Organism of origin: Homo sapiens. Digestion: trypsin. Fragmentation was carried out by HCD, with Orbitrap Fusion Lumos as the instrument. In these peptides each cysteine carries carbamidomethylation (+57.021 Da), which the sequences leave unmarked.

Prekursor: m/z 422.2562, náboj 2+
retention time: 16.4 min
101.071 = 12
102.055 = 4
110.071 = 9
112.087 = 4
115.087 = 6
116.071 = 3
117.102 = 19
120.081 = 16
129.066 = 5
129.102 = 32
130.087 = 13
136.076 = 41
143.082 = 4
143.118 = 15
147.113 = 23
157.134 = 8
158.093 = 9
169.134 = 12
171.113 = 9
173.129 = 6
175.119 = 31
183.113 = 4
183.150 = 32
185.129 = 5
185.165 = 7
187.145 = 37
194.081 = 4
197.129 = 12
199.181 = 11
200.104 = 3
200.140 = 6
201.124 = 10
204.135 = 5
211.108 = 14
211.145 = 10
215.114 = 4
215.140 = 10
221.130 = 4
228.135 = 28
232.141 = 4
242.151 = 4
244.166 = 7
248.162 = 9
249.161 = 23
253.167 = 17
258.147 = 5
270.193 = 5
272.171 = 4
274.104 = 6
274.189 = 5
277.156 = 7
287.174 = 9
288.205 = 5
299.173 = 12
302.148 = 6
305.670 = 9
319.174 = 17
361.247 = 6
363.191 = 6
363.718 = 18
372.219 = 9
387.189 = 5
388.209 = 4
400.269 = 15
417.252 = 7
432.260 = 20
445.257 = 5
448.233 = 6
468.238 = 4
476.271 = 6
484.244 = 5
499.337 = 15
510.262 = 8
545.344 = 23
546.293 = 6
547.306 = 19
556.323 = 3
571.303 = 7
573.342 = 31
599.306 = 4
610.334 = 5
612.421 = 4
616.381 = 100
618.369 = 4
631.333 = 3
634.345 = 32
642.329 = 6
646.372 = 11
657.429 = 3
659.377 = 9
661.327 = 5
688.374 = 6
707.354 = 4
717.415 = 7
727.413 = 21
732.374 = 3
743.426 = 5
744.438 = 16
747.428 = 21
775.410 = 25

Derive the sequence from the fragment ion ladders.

Precursor (2+) at m/z 422.2562: neutral mass 842.498 Da.

y ions, from the C-terminus, starting at water plus a proton (19.018):
y1 175.119: +156.101 = R
y2 232.141: +57.022 = G
y3 319.174: +87.033 = S
y4 432.260: +113.086 = L/I
y5 545.344: +113.084 = L/I
y6 616.381: +71.037 = A
y7 744.438: +128.057 = Q
Step from the last y ion to MH+: 99.07 = V

From the N-terminus, the b series, with one proton (1.007) as its origin:
b2 228.135: +227.128 = a gap that may be A + R, or L/I + N, or Q + V (this step gives no order)
b3 299.173: +71.038 = A

Assigned peptide VQALLSGR, theoretical mass 842.497 Da. Telling L from I takes more than these masses.

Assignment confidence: 99%
Annotation: [(101.071, "immonium Q"), (112.087, "immonium R-NH3"), (158.093, "y1-NH3"), (175.119, "y1"), (200.140, "a2"), (211.108, "b2-NH3"), (215.114, "y2-NH3"), (228.135, "b2"), (232.141, "y2"), (258.147, "internal LSG"), (299.173, "b3"), (302.148, "y3-NH3"), (319.174, "y3"), (363.718, "y7-H2O 2+"), (432.260, "y4"), (545.344, "y5"), (616.381, "y6"), (727.413, "y7-NH3"), (744.438, "y7")]